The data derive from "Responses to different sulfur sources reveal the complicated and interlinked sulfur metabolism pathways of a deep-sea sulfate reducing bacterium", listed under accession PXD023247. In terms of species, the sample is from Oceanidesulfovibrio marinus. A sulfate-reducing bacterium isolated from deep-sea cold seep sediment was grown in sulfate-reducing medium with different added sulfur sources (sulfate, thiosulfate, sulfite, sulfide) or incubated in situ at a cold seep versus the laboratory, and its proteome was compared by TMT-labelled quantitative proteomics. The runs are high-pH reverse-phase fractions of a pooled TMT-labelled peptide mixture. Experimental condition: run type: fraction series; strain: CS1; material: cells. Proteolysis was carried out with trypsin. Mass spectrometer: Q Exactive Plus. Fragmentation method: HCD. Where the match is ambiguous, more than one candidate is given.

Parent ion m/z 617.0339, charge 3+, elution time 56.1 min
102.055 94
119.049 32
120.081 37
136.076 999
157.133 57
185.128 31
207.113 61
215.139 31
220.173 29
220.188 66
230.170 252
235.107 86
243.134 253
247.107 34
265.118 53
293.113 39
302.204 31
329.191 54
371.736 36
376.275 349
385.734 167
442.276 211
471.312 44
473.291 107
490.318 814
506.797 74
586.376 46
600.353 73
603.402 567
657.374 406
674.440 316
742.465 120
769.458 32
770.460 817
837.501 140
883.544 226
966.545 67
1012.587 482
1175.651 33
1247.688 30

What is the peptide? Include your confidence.
(+229.16)-LGAEGIIEYALNK(+229.16) (confidence 99%)

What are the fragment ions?
102.055	immonium E
136.076	immonium Y
157.133	int(AL-28)
185.128	int(AL)
207.113	int(YA-28)
215.139	int(IE-28)
230.170	intact tag
235.107	int(YA)
243.134	int(IE)
265.118	int(EY-28)
293.113	int(EY)
302.204	y3^2
376.275	y1
471.312	b3
473.291	y2-17
490.318	y2
586.376	y3-17
600.353	b4
603.402	y3
657.374	b5
674.440	y4
742.465	a6
770.460	b6
837.501	y5
883.544	b7
966.545	y6
1012.587	b8
1175.651	b9

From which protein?
ATP phosphoribosyltransferase (hisG, A0A6P1ZJL5), residues 279 to 291.